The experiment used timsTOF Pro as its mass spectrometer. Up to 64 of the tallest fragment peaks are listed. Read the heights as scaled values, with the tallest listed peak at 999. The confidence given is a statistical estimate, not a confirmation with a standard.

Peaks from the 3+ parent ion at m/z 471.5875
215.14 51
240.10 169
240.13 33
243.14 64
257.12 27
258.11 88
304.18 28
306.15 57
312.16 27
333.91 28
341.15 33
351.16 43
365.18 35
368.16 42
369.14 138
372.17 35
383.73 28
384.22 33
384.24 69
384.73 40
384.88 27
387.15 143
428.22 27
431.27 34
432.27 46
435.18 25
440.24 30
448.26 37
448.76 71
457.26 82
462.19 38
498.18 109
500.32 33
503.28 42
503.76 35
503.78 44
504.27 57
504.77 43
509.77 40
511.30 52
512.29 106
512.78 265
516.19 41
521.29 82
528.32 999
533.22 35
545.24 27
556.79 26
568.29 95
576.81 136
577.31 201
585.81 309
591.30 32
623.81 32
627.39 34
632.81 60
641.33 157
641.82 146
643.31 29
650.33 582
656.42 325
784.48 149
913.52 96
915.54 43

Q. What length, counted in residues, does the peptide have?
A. 11 amino acid residues.

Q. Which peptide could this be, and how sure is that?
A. LEEQEQKPKQR - high

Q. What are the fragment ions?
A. 215.14 = a2+ | 240.10 = internal-EQ-H2O | 243.14 = b2+ | 258.11 = internal-EQ | 369.14 = internal-EEQ-H2O | 372.17 = b3+ | 387.15 = internal-EEQ | 431.27 = y3+ | 448.26 = y7-H2O++ | 457.26 = y7++ | 511.30 = y4-NH3+ | 512.29 = y8-H2O++ | 512.78 = y8-NH3++ | 516.19 = internal-EEQE | 521.29 = y8++ | 528.32 = y4+ | 576.81 = y9-H2O++ | 585.81 = y9++ | 641.33 = y10-H2O++ | 641.82 = y10-NH3++ | 650.33 = y10++ | 656.42 = y5+ | 784.48 = y6+ | 913.52 = y7+

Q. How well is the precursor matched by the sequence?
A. That is an error of -0.9 ppm, since the calculated m/z is 471.5879.